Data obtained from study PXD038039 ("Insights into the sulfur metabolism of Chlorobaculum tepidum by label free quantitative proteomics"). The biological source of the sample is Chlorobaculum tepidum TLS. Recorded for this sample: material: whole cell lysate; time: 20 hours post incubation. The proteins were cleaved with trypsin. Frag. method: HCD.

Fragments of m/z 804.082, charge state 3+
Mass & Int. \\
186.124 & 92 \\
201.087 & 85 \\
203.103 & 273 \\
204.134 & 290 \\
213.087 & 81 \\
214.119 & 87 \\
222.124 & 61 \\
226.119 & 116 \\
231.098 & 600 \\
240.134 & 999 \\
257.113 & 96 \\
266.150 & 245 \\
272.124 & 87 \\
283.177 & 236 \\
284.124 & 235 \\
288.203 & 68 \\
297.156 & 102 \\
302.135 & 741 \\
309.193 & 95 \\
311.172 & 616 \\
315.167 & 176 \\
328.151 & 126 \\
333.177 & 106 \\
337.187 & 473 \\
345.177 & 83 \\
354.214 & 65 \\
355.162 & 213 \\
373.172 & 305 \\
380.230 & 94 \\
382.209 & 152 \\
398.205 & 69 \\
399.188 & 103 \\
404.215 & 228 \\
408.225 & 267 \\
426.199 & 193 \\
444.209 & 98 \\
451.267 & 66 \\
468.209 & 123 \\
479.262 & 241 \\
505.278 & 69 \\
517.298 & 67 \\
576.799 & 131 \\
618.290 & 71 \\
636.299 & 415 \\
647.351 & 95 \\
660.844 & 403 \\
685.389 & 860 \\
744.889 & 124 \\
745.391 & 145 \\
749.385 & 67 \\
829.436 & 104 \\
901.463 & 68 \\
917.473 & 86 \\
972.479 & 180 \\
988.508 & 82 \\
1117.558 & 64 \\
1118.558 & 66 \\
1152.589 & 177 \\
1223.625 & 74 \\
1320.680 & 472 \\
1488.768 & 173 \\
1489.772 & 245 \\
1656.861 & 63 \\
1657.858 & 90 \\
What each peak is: 204.134 y2 | 333.177 y3 | 404.215 y4 | 517.298 y5 | 685.389 y7 | 901.463 y9 | 1152.589 y12 | 576.799 y12 2+ | 1223.625 y13 | 1320.680 y14 | 660.844 y14 2+ | 1488.768 y16 | 744.889 y16 2+ | 1656.861 y18 | 231.098 b2 | 302.135 b3 | 373.172 b4 | 444.209 b5 | 186.124 y2-H2O | 315.167 y3-H2O | 213.087 b2-H2O | 284.124 b3-H2O | 355.162 b4-H2O | 426.199 b5-H2O | 203.103 a2 | 345.177 a4 | 201.087 internal EA | 214.119 internal AAA | 226.119 internal AAT(-h2o) | 240.134 internal AAP | 266.150 internal PAP | 272.124 internal EAA | 311.172 internal AAAP | 337.187 internal APAP | 408.225 internal PAAAP | 479.262 internal PAAAPA | 505.278 internal PAPAPA | 745.391 y16 2+ M+1 | 1489.772 y16 M+1 | 1657.858 y18 M+1
Interpretation: TEAAAPAAAPAPAPAAT(-h2o)PTDPALAEGK
Confidence in the match: fair
Alternatives: TEAAAPAAAPAPAPAATPTD(-h2o)PALAEGK (speculative); TEAAAPAAAPAPAPAATPT(-h2o)DPALAEGK (speculative)
Positional isomers that this scan does not fully resolve.
From protein: Cytochrome c-555, membrane-bound (CT0073, Q8KG95)
Location: 42-68
Species: Chlorobaculum tepidum
Precursor neutral mass: 2409.224 Da